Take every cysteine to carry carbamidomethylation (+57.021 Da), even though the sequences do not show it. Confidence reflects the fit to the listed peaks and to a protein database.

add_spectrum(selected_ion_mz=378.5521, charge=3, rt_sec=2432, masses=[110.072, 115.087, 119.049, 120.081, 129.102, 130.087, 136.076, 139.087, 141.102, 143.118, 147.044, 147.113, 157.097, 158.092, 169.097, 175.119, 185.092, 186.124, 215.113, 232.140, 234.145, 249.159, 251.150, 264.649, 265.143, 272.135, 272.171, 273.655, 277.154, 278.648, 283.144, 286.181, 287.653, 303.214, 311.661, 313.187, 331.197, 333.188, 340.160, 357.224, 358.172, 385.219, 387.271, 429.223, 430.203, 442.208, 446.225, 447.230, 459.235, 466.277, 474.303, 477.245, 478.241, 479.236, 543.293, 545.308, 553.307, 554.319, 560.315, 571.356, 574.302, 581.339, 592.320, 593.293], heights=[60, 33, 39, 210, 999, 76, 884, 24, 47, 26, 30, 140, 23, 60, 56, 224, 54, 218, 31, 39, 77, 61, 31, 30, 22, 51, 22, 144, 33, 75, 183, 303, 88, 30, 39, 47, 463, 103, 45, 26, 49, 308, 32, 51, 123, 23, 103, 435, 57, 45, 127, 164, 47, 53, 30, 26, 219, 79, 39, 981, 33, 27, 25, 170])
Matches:
1. DRIPVSYKR (prob. 99%)
Modified residues: none
Calculated monoisotopic mass: 1132.6353 Da
Mass error: -0.7 ppm
Intensity explained: 23%
From protein: Mitochondrial inner membrane m-AAA protease component paraplegin (Spg7, Q3ULF4)
Location: 239-247
Species: Mus musculus
Observed mass: 1132.634 Da
Identified fragments:
m/z 175.12: y1
m/z 303.21: y2
m/z 466.28: y3
m/z 553.31: y4
m/z 277.15: y4++
m/z 272.14: b2
m/z 385.22: b3
m/z 581.34: b5
m/z 158.09: y1-NH3
m/z 357.22: a3
m/z 136.08: immonium Y
Probably co-isolated: FKGGSPLNTGR, 3+, precursor 378.54. Ions: y2 232.14, y3 333.19, y4 447.23, b5 477.25, y5 560.32, b6 574.30

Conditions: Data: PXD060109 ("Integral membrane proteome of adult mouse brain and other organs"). Sample source (organism): Mus musculus. The enzyme used for digestion was trypsin.